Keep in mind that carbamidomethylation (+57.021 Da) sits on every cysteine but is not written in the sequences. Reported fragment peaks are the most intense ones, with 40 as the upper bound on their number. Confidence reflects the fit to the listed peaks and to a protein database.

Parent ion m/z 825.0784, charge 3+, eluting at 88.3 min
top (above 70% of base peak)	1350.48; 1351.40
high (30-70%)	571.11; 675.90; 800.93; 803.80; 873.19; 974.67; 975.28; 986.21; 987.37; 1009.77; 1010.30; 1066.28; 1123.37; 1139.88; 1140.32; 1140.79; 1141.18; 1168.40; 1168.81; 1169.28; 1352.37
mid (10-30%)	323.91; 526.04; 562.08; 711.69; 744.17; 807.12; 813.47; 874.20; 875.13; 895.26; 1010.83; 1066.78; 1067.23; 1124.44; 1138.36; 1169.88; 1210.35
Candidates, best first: {"HGFLAFAEIHPDYYQIPLADR": 0.99}
PTMs: none; Mass error: -3.7 ppm; Explained intensity: 61%; Cleavages seen: 12 of 20; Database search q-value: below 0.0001; Precursor neutral mass: 2472.213 Da
Ion assignments:
mz,ion
571.11,y5
975.28,y8
1138.36,y9
1350.48,y11
675.90,y11 2+
800.93,y13 2+
974.67,y16 2+
1010.30,y17 2+
1066.28,y18 2+
1140.32,y19 2+
1168.81,y20 2+
526.04,b5
873.19,b8
986.21,b9
1123.37,b10
562.08,b10 2+
895.26,b15 2+
323.91,b3-H2O
744.17,b7 or y12 2+
874.20,b8 isotope
1124.44,b10 isotope
1351.40,y11 isotope

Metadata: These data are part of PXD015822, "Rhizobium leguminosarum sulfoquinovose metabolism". The sample under study is from Rhizobium cf. leguminosarum. Conditions of this sample: material: whole cell lysate; treatment: sulfoquinovose. Digestion protease: trypsin. Acquired on LTQ Orbitrap Elite with CID. MS2 resolution: low (0.5 m/z tolerance).